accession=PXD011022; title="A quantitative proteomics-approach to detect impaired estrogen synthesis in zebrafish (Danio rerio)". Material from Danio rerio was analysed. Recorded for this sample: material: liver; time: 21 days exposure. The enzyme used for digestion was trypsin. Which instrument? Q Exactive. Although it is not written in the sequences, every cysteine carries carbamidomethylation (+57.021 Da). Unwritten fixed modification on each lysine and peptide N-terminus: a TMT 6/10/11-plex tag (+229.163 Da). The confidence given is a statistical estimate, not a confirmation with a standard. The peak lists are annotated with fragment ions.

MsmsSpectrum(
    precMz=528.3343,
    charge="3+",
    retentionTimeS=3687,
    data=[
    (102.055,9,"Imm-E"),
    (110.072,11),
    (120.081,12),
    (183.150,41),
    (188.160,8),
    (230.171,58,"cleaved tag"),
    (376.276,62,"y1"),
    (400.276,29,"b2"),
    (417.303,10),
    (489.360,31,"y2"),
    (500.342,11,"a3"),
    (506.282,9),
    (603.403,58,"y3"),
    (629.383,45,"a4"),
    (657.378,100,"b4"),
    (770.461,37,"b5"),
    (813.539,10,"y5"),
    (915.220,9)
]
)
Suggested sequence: IGQELPINIK
Certainty: 99%
Molecular formula: C67[13C]8H129N15[15N]2O19; Monoisotopic mass: 1581.9860 Da; Share of listed intensity explained: 82%; Backbone bonds with an ion: 6 of 9; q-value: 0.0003; Protein match: Cytosolic non-specific dipeptidase isoform X1 (cndp2, A0AC58HXJ6); Position in protein: 150-159; Precursor neutral mass: 1581.981 Da